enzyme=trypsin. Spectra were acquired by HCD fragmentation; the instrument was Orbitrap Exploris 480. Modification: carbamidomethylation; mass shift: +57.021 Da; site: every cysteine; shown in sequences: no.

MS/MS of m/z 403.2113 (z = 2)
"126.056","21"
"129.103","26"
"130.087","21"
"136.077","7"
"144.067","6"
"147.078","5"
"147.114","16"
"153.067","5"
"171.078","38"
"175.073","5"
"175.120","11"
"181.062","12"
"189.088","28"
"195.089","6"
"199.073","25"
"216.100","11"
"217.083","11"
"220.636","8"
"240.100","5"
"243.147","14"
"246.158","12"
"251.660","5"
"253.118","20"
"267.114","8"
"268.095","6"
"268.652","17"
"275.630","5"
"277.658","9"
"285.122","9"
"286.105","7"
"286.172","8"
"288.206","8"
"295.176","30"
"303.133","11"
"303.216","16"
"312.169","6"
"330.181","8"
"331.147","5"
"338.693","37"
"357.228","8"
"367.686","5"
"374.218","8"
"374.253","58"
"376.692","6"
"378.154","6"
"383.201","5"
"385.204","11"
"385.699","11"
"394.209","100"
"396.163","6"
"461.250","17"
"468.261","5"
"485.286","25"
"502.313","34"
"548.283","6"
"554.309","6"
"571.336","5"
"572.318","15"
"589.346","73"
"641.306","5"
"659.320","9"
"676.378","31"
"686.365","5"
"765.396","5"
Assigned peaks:
| m/z | ion |
|---|---|
| 394.209 | prec-H2O++ |
| 589.346 | y5+ |
| 374.253 | y3+ |
| 338.693 | y6++ |
| 502.313 | y4+ |
| 676.378 | y6+ |
| 295.176 | y5++ |
| 189.088 | a2+ |
| 129.103 | y1-H2O+ |
| 199.073 | b2-H2O+ |
| 485.286 | y4-NH3+ |
| 130.087 | y1-NH3+ |
| 303.216 | y2+ |
| 147.114 | y1+ |
| 572.318 | y5-NH3+ |
| 243.147 | y4-NH3++ |
| 303.133 | int. SSQ |
| 217.083 | b2+ |
| 216.100 | int. SQ |
| 659.320 | b6+ |
| 285.122 | int. SSQ-H2O |
| 330.181 | y6-NH3++ |
| 357.228 | y3-NH3+ |
| 286.172 | y5-H2O++ |
| 286.105 | b3-H2O+ |
| 147.078 | int. SS-CO |
| 175.073 | int. SS |
| 641.306 | b6-H2O+ |
| 571.336 | y5-H2O+ |
| 251.660 | y4++ |
Match: ESSQARK
Confidence in the match: very strong, 99%
Chemical formula: C31H56N12O13
Calculated monoisotopic mass: 804.4090 Da
Intensity explained: 68%
Bond coverage: 6 of 6
Residues the ladder does not order: none